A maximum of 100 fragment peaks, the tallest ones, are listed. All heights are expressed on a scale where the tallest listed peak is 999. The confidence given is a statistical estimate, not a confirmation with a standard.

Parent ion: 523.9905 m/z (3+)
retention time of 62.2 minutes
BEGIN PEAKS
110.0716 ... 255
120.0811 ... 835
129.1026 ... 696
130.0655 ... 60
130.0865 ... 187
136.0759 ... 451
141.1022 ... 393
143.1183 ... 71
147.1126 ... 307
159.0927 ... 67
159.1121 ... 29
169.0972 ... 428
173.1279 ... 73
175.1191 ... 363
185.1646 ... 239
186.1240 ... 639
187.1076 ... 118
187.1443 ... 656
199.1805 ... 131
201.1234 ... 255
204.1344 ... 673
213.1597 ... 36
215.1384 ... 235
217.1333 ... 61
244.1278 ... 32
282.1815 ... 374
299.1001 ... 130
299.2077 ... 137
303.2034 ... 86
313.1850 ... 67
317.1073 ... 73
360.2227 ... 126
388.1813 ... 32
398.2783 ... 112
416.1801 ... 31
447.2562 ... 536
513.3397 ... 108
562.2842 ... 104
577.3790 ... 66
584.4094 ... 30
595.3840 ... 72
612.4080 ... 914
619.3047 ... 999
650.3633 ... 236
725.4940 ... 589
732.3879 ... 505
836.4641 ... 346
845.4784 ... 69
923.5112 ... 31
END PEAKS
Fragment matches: y1 +K 147.1126, y2 +G 204.1344, y3 +V 303.2034, y4 +G 360.2227, y5 +S 447.2562, y6 +D 562.2842, y7 +G 619.3047, y8 +L 732.3879, y9 +I 845.4784, b2 +TL 215.1384, b4 +LK[Carbamidomethyl] 513.3397, b5 +V 612.4080, b6 +I 725.4940, y1-H2O 129.1026, y1-NH3 130.0865, y2-H2O 186.1240, y2-NH3 187.1076, b5-NH3 595.3840, a2 187.1443, a5 584.4094, internal VI-CO 185.1646, internal VI 213.1597, internal SGV 244.1278, internal LK[Carbamidomethyl] 299.2077, internal GDSG 317.1073, internal LK[Carbamidomethyl]V 398.2783
Top hit: TLLK[Carbamidomethyl]VIILGDSGVGK
Conf.: 75%
Close rivals: something else (25%)

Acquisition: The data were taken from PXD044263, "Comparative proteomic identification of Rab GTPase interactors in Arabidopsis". organism=Arabidopsis thaliana. Sample details: strain: Col-0; material: roots; treatment: naphthyl acetic acid; dose: 5 µM; time: 3 days after treatment (17 days growth); medium: 0.3x Murashige and Skoog, 1% sucrose, liquid; extract: anti-GFP co-immunoprecipitation of crosslinked microsomes. The sample was digested using trypsin. The instrument in this experiment was Q Exactive.